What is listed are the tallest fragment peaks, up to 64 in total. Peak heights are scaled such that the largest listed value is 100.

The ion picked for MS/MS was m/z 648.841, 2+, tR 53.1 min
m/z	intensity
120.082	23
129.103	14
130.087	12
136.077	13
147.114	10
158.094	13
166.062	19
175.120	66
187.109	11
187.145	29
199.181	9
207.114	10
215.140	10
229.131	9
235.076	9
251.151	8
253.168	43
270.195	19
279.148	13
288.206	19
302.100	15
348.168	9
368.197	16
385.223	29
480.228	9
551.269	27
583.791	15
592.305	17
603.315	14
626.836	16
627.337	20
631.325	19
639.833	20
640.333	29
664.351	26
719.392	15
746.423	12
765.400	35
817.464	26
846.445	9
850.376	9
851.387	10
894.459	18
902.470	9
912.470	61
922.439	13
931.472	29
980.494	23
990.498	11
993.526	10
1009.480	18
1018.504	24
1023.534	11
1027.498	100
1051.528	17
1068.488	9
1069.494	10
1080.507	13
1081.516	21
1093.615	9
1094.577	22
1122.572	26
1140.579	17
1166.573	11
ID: LRDFTLAM[Dioxidation]AAR [good, 90%]
Chemical formula: C55H93N17O17S | Explained intensity: 62% | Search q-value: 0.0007 | From protein: Olfactomedin like 3 (OLFML3, H6UWK6) | Order taken from the database: none
Peak identities:
- 1027.498: y9
- 175.120: y1
- 912.470: y8
- 253.168: b2-NH3
- 765.400: y7
- 640.333: precursor-NH3^2
- 187.145: TL-CO internal
- 385.223: b3
- 551.269: y5
- 1122.572: b10
- 817.464: b7
- 664.351: y6
- 980.494: b8
- 120.082: Imm-F
- 1094.577: a10
- 270.195: b2
- 1009.480: y9-H2O
- 894.459: y8-H2O
- 592.305: y10^2
- 1051.528: b9
- 368.197: b3-NH3
- 583.791: y10-NH3^2
- 158.094: y1-NH3
- 746.423: b6
- 1166.573: y10-NH3
- 1023.534: a9
- 215.140: TL internal
- 229.131: y2-NH3
- 480.228: y4
- 235.076: AM[Dioxidation] internal

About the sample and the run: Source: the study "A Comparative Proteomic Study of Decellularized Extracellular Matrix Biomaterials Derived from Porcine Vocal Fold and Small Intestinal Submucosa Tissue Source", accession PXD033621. Species: Sus scrofa. Recorded for this sample: material: small intestinal submucosa; treatment: decellularized (commercial). Digestion enzyme: trypsin. Tandem mass spectra were obtained on Orbitrap Fusion.